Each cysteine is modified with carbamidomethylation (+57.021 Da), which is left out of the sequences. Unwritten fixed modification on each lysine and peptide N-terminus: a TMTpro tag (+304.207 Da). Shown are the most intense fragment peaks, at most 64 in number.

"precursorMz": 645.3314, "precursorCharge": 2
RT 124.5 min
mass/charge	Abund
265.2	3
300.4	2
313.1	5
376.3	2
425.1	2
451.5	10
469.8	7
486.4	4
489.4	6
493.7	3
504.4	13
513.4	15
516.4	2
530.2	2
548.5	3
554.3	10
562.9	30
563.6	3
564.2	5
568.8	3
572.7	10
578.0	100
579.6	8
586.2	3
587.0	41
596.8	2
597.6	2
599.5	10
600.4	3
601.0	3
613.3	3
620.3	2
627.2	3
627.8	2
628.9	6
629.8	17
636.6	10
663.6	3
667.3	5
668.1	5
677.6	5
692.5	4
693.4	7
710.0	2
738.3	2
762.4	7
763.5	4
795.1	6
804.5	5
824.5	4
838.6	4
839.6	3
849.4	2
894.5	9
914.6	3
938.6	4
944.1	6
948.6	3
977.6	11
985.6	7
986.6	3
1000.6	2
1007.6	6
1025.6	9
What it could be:
  AMGIM[Oxidation]NSFV [70%]
  AM[Oxidation]GIMNSFV [10%]
Same sequence; the site is what is uncertain.
Measured neutral mass: 1288.648 Da
Annotation under the best match: y2 (265.2), b1 (376.3), b2-H2O (489.4), b3 (564.2), y5 (613.3), precursor-H2O++ (636.6), b4 (677.6), b5 (824.5), b6 (938.6), b7-H2O (1007.6), b7 (1025.6)

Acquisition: Species of origin: Mus musculus. The sample: material: retina; mixed conditions: nine mouse strains at 4, 12 and 18 months, both sexes, plus pooled carrier channel. Cleavage enzyme: trypsin. Acquired on Orbitrap Eclipse with CID. Fragment masses are of low resolution, good to about 0.5 m/z.